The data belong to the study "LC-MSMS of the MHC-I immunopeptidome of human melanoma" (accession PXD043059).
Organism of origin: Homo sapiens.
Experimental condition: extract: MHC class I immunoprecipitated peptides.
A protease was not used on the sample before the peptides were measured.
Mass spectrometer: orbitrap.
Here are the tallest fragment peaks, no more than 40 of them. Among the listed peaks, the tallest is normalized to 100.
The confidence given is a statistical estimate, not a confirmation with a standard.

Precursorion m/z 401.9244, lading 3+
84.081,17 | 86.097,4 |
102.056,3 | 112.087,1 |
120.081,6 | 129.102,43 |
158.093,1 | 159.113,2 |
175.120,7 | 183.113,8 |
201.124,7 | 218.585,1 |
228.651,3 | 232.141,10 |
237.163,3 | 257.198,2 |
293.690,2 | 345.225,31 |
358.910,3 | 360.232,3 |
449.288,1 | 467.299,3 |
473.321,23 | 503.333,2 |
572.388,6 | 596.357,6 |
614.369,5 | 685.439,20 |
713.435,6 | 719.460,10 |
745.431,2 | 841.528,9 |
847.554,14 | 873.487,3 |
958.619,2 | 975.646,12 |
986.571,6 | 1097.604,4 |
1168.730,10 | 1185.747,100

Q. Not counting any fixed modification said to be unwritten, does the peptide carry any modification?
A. No, none.

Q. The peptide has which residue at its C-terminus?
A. Arginine, written R.

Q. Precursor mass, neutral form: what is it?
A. Neutral mass = 3 × (m/z − 1.00728) = 1202.751 Da.

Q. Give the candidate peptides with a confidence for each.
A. EVKKFVKIGR
Estimated confidence: almost certain, 99%

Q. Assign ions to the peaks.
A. y1 (175.120) | y2 (232.141) | y3 (345.225) | y4 (473.321) | y4(2+) (237.163) | y5 (572.388) | y6 (719.460) | y6(2+) (360.232) | y7 (847.554) | y8 (975.646) | y9(3+) (358.910) | y1-NH3 (158.093) | y4-NH3(2+) (228.651) | y8-NH3 (958.619) | b4-H2O (467.299) | b5-H2O (614.369) | b6-H2O (713.435) | b7-H2O (841.528) | a1 (102.056) | a2 (201.124) | int(KK) (257.198) | int(VKKF) (503.333) | immonium K-NH3 (84.081) | immonium L/I (86.097) | immonium R-NH3 (112.087) | immonium F (120.081)